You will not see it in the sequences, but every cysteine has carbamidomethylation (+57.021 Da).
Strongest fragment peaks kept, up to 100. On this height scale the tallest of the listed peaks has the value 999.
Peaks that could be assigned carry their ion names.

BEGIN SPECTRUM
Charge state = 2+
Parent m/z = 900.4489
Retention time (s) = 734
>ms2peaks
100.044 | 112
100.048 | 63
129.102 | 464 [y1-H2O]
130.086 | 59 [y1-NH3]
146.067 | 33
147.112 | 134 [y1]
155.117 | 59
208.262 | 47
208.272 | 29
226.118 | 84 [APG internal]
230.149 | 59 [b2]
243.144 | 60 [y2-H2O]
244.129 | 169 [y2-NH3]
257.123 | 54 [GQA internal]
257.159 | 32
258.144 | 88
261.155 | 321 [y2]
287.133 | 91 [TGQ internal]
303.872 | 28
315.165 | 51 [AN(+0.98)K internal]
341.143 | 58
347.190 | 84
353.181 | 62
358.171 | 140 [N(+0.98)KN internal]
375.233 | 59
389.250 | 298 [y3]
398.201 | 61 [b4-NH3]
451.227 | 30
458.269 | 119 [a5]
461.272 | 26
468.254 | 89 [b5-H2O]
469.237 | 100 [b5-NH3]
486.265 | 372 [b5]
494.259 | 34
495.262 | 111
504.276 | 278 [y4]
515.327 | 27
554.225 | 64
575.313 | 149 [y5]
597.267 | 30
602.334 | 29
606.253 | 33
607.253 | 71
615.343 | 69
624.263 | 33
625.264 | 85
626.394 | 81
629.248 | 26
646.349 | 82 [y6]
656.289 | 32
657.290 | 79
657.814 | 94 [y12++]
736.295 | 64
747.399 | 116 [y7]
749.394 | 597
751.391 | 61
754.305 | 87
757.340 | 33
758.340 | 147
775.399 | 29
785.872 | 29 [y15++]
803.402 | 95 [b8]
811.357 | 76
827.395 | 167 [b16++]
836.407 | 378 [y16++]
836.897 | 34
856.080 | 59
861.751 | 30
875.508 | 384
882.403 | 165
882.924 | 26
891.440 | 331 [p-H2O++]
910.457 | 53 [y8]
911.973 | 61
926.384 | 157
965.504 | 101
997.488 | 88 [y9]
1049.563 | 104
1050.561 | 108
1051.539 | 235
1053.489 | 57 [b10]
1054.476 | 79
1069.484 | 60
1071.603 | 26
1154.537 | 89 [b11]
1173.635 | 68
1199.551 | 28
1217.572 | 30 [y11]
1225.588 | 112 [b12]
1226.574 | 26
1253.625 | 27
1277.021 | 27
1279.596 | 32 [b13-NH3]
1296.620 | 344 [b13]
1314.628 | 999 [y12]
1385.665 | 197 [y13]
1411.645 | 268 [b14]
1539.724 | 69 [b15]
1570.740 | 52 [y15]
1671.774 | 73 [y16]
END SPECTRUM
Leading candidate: KTGQAPGYSYTAAN(+0.98)KNK
Estimated probability: 0.99
Chemical formula: C78H122N22O27
Calculated monoisotopic mass: 1798.8850 Da
Matched intensity: 60%
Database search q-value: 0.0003
Organism: Homo sapiens
Observed mass: 1798.883 Da
Residues the ladder does not order: G3-Q4, G7-Y8

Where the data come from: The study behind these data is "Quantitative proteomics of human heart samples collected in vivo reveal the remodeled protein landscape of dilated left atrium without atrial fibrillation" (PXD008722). The biological material was derived from Homo sapiens. The sample: material: right atrium biopsy; clinical group: mitral valve regurgitation; fraction: 12. Enzyme: trypsin. Measured on Q Exactive (HCD).